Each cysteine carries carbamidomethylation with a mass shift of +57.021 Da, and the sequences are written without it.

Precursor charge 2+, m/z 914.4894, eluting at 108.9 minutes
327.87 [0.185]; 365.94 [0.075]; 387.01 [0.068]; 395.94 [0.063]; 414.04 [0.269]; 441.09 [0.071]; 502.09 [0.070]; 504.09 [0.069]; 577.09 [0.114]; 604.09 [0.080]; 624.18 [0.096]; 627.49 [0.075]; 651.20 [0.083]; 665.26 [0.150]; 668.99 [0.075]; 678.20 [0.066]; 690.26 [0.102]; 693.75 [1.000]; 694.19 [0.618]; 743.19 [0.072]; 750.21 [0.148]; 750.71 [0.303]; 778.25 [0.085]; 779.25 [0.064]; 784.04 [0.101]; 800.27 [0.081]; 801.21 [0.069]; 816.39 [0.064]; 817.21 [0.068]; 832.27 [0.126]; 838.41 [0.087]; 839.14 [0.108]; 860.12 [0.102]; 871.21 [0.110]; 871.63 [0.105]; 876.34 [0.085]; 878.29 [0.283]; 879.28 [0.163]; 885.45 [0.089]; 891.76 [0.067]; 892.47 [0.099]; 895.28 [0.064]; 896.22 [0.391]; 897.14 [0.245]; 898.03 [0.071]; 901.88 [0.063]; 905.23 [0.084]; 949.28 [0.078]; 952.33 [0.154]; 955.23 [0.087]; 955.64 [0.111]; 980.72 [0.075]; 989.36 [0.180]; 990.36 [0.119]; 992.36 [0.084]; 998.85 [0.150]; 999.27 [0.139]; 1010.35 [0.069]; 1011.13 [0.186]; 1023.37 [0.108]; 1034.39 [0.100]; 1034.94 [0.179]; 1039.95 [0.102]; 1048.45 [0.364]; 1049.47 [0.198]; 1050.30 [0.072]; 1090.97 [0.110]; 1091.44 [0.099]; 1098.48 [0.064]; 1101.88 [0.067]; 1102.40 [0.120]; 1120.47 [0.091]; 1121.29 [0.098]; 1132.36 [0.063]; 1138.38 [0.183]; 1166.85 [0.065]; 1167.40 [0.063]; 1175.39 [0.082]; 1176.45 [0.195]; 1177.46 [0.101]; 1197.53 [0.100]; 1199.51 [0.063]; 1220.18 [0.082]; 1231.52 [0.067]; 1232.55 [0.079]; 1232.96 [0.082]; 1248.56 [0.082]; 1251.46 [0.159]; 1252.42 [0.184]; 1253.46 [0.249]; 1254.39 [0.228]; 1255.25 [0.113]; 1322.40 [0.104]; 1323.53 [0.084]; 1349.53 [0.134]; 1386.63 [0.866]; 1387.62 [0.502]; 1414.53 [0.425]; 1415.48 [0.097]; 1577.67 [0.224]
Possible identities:
* HLDLTQMLADLYPIGK (0.99)
Modifications: none | Elemental formula: C83H134N20O24S | Explained intensity: 21% | Backbone bonds with an ion: 11 of 15 | Precursor neutral mass: 1826.964 Da | Stretches of unproven order: H1-L2, P13-K16
Peak labels:
414.04	y(4)
577.09	y(5)
690.26	y(6)
876.34	y(8)
989.36	y(9)
1120.47	y(10)
1248.56	y(11)
1349.53	y(12)
1577.67	y(14)
365.94	b(3)
839.14	b(7)
952.33	b(8)
1023.37	b(9)
1138.38	b(10)
1251.46	b(11)
1414.53	b(12)
1102.40	y(10)-H2O
1231.52	y(11)-NH3
1121.29	b(10)-NH3
905.23	prec-H2O++
990.36	y(9) isotope
1415.48	b(12) isotope

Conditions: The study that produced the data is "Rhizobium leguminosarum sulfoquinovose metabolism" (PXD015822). Sample source (organism): Rhizobium cf. leguminosarum. Conditions of this sample: material: whole cell lysate; treatment: sulfoquinovose. The sample was digested using trypsin. Instrument: LTQ Orbitrap Elite (fragmentation by CID). The fragment scans are low resolution (about ±0.5 m/z).